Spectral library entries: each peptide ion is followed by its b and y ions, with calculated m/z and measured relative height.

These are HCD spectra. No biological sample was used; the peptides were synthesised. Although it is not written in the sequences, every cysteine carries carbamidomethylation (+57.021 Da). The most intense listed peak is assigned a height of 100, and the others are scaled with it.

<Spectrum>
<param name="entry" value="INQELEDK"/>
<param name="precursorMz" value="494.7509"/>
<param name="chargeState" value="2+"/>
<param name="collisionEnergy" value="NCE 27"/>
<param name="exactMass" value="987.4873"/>
<mass_to_charge>875.4105 761.3676 633.3090 228.1343 504.2664 262.1397 391.1823 438.2089 356.1928 381.1874 147.1128 485.2354 727.3621</mass_to_charge>
<relInt>100.0 81.7 40.8 39.4 32.1 22.3 15.2 12.8 7.8 7.4 7.0 6.6 0.9</relInt>
<assignment>"y7" "y6" "y5" "b2" "y4" "y2" "y3" "y7^2+" "b3" "y6^2+" "y1" "b4" "b6"</assignment>
</Spectrum>

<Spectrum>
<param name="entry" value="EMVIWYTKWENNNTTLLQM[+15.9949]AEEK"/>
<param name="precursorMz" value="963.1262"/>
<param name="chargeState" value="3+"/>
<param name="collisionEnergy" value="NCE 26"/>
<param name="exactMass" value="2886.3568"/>
<mass_to_charge>360.1588 1208.0679 1115.0282 261.0904 864.4131 1078.5449 751.3291 1033.4966 977.4972 1264.6100 473.2428 659.3221 623.2705 1179.5925 982.9727 476.2351 1314.1442 905.4169 1293.6355 822.3855 276.1554 405.1980 1366.6500 761.3643 1407.6785 147.1128 918.9253 1237.6074</mass_to_charge>
<relInt>100.0 95.3 78.1 73.4 68.6 49.8 47.0 46.8 43.7 36.1 30.1 28.7 24.3 22.9 18.7 18.6 16.9 16.3 13.4 12.8 10.5 10.2 9.2 8.0 7.1 6.8 6.6 5.7</relInt>
<assignment>"b3" "y19^2+" "y18^2+" "b2" "y7" "y9" "y6" "y17^2+" "y8" "y20^2+" "b4" "b5" "y5" "y10" "y16^2+" "y4" "y21^2+" "b14^2+" "y11" "b6" "y2" "y3" "b10" "y13^2+" "y12" "y1" "y15^2+" "b9"</assignment>
</Spectrum>

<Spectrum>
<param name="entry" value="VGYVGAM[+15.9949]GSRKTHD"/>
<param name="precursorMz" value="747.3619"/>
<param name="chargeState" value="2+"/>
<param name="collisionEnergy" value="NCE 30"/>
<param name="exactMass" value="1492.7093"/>
<mass_to_charge>680.8431 1075.4949 320.1605 271.1037 538.2511 587.7853 697.8277 669.3170 800.4009 372.1514 1223.6201 947.4363</mass_to_charge>
<relInt>100.0 78.0 73.8 46.8 39.2 37.0 31.1 28.1 23.5 19.5 14.0 10.6</relInt>
<assignment>"b13^2+" "y10" "b3" "y2" "y10^2+" "y11^2+" "y13^2+" "y12^2+" "y7" "y3" "b12" "y8"</assignment>
</Spectrum>

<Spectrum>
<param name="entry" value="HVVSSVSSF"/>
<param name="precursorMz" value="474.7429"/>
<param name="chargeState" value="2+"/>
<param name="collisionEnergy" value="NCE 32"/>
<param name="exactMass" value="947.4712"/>
<mass_to_charge>166.0863 237.1346 253.1183 510.2671 336.2030 609.3355 423.2350 696.3675 340.1503 783.3995 348.6874</mass_to_charge>
<relInt>100.0 59.7 52.7 45.9 28.0 16.1 14.4 11.4 3.3 3.1 2.1</relInt>
<assignment>"y1" "b2" "y2" "b5" "b3" "b6" "b4" "b7" "y3" "b8" "b7^2+"</assignment>
</Spectrum>

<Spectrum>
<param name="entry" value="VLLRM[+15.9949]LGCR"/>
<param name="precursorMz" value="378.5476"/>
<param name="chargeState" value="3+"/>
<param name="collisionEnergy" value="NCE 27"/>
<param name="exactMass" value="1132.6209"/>
<mass_to_charge>461.2415 517.7835 213.1598 175.1190 392.1711 404.6995 505.2551 335.1496 652.2905</mass_to_charge>
<relInt>100.0 83.6 8.6 8.3 7.7 7.5 3.9 1.8 1.6</relInt>
<assignment>"y7^2+" "y8^2+" "b2" "y1" "y3" "y6^2+" "y4" "y2" "y5"</assignment>
</Spectrum>

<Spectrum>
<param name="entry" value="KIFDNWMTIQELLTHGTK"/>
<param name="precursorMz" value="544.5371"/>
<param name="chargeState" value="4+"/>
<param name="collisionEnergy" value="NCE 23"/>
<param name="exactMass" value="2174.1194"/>
<mass_to_charge>620.8484 686.3687 804.4039 570.3246 513.7825 618.3246 402.7056 935.4444 414.2347 543.2885 457.9149 779.4083 380.5522 656.3726 504.2816 898.4993 449.7533 1026.5579 518.7497 769.4567 1036.4921 519.9413 385.2320 147.1128 677.0119 328.6899 468.2258 242.1863</mass_to_charge>
<relInt>100.0 46.9 28.4 20.4 19.2 11.9 8.2 6.4 5.8 4.7 4.7 4.6 3.8 3.7 3.7 3.6 3.4 3.3 2.9 1.6 1.4 1.4 1.3 1.3 1.1 1.0 0.9 0.8</relInt>
<assignment>"y11^2+" "y12^2+" "b6" "y10^2+" "y9^2+" "b5" "b6^2+" "b7" "y11^3+" "y5" "y12^3+" "y13^2+" "y10^3+" "y6" "b4" "y8" "y8^2+" "y9" "b8^2+" "y7" "b8" "y13^3+" "y7^2+" "y1" "b17^3+" "y6^2+" "b7^2+" "b2"</assignment>
</Spectrum>

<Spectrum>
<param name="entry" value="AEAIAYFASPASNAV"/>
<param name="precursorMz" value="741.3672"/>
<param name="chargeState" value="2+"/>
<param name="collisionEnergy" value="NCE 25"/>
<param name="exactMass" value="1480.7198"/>
<mass_to_charge>558.2882 272.1241 645.3203 619.3086 863.4258 456.2453 385.2082 189.1234 924.4462 837.4141 201.0870 766.3770 716.3574 1026.4891 1097.5262 390.1983 303.1663 1179.5681 118.0863 1092.5360 1293.6110 1364.6481</mass_to_charge>
<relInt>100.0 67.2 59.3 55.2 47.8 44.6 36.4 21.9 21.3 20.1 19.6 19.2 17.9 13.1 9.8 8.4 6.9 6.5 5.8 5.5 4.1 3.3</relInt>
<assignment>"y6" "b3" "y7" "b6" "y9" "b5" "b4" "y2" "b9" "b8" "b2" "b7" "y8" "y10" "y11" "y4" "y3" "b12" "y1" "b11" "b13" "b14"</assignment>
</Spectrum>